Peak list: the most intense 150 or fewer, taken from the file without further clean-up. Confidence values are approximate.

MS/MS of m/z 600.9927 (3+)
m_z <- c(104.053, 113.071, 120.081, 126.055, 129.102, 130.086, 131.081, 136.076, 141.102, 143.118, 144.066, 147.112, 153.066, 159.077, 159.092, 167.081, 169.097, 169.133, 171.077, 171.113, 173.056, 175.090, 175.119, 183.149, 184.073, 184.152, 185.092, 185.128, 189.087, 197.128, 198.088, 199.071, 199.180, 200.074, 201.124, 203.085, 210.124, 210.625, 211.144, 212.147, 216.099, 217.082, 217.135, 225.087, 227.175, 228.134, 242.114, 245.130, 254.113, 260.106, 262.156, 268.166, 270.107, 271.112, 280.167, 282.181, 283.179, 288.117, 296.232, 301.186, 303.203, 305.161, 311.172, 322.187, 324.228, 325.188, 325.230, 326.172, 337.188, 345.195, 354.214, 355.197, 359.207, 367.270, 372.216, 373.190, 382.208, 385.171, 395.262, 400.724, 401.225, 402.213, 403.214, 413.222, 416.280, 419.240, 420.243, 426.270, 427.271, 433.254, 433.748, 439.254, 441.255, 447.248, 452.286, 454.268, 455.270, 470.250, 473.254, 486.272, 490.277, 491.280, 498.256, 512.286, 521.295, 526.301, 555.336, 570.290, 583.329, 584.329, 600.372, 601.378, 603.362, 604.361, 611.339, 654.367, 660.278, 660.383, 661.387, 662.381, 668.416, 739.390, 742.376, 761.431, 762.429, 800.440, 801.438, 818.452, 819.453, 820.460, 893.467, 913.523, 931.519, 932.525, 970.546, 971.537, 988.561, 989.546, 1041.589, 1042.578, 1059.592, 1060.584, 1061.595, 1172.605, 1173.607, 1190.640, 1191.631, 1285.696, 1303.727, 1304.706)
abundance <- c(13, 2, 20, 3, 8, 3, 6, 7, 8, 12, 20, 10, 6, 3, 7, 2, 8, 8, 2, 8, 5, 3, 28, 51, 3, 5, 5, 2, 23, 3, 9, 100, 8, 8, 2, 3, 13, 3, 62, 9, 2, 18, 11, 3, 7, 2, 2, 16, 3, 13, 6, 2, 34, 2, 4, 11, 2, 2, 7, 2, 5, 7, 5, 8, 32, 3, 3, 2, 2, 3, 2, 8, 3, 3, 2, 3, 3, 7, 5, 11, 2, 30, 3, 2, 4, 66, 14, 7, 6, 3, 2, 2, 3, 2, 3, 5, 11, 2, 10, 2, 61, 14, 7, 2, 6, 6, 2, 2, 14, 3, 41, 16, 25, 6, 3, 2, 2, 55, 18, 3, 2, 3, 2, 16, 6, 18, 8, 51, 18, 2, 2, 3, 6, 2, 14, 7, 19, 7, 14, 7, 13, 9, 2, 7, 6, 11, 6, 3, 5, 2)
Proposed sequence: DTAPLIMAGLGTGLAPFR (almost certain, 99%)
Explained intensity: 77% | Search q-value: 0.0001 | Protein: assimilatory sulfite reductase (NADPH) (cys-2, Q7RZE3) | Protein positions: 876-893 | Order not fixed by the main ion series: D1-T2, G9-L10
Peak annotations: 104.053 is Imm-M; 120.081 is Imm-F; 131.081 is internal-GT-CO; 141.102 is internal-AP-CO; 143.118 is internal-GL-CO; 159.077 is internal-GT; 169.097 is internal-AP; 171.113 is internal-GL; 175.090 is internal-MA-CO; 175.119 is y1+; 183.149 is internal-PL-CO; 184.152 is internal-PL-CO iso1; 185.128 is internal-LA; 189.087 is a2+; 198.088 is internal-GTG-H2O; 199.071 is b2-H2O+; 199.180 is internal-LI-CO; 200.074 is b2-H2O+ iso1; 203.085 is internal-MA; 210.124 is y3++; 210.625 is y3++ iso1; 211.144 is internal-PL; 212.147 is internal-PL iso1; 216.099 is internal-GTG; 217.082 is b2+; 217.135 is internal-IM-CO; 227.175 is internal-LI; 228.134 is internal-GLG; 245.130 is internal-IM; 260.106 is internal-MAG; 270.107 is b3-H2O+; 271.112 is b3-H2O+ iso1; 282.181 is internal-APL; 288.117 is b3+; 305.161 is y2-NH3+; 322.187 is y2+; 324.228 is internal-PLI; 325.230 is internal-PLI iso1; 372.216 is y7-H2O++; 373.190 is internal-IMAG; 385.171 is b4+; 400.724 is y8-H2O++; 401.225 is y8-H2O++ iso1; 402.213 is y3-NH3+; 403.214 is y3-NH3+ iso1; 419.240 is y3+; 420.243 is y3+ iso1; 455.270 is internal-PLIM; 473.254 is y4-NH3+; 486.272 is y10-NH3++; 490.277 is y4+; 491.280 is y4+ iso1; 498.256 is b5+; 521.295 is y11-H2O++; 583.329 is internal-PLIMAG; 584.329 is internal-PLIMAG iso1; 603.362 is y5+; 604.361 is y5+ iso1; 611.339 is b6+; 660.383 is y6+; 661.387 is y6+ iso1; 742.376 is b7+; 761.431 is y7+; 762.429 is y7+ iso1; 800.440 is y8-H2O+; 801.438 is y8-H2O+ iso1; 818.452 is y8+; 819.453 is y8+ iso1; 820.460 is y8+ iso2; 913.523 is y9-H2O+; 970.546 is y10-H2O+; 971.537 is y10-NH3+; 988.561 is y10+; 1041.589 is y11-H2O+; 1042.578 is y11-NH3+; 1059.592 is y11+; 1190.640 is y12+; 1303.727 is y13+

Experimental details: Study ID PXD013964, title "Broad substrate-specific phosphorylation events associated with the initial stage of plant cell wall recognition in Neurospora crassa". The sample under study is from Neurospora crassa. Sample conditions: strain: FGSC 2489; genotype: wild type; medium: Vogel's salts, pre-grown on 2% sucrose; treatment: glucomannodextrins; dose: 2 mM; time: 2 minute. Protease used: trypsin. The mass spectrometer used for acquisition was Q Exactive.